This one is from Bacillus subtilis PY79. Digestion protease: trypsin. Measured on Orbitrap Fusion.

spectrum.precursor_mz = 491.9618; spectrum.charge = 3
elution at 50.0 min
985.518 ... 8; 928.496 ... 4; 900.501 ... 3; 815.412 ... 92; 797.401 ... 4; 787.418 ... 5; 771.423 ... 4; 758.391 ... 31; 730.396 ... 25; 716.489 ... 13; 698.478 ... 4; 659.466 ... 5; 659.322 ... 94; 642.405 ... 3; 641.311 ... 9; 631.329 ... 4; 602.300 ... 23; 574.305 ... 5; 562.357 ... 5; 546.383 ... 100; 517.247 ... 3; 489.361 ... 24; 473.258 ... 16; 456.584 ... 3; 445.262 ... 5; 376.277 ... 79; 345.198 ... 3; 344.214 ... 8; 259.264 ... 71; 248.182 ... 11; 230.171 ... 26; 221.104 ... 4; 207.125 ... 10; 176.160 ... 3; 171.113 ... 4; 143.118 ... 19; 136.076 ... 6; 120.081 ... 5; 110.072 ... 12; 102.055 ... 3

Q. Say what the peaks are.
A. 376.277 y1+ +K(+229.16), 489.361 y2+ +I, 546.383 y3+ +G, 659.466 y4+ +I, 716.489 y5+ +G, 344.214 b1+ +(+229.16)-N, 473.258 b2+ +E, 602.300 b3+ +E, 659.322 b4+ +G, 758.391 b5+ +V, 815.412 b6+ +G, 928.496 b7+ +I, 985.518 b8+ +G, 641.311 b4-H2O+, 797.401 b6-H2O+, 445.262 a2+, 574.305 a3+, 631.329 a4+, 730.396 a5+, 787.418 a6+, 900.501 a7+, 143.118 int(GI-CO), 171.113 int(GI), 102.055 imm E, 230.171 intact tag

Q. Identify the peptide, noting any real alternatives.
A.
1) (+229.16)-NEEGVGIGIK(+229.16), probability 99%

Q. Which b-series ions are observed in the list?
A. b1, b2, b3, b4, b5, b6, b7 and b8.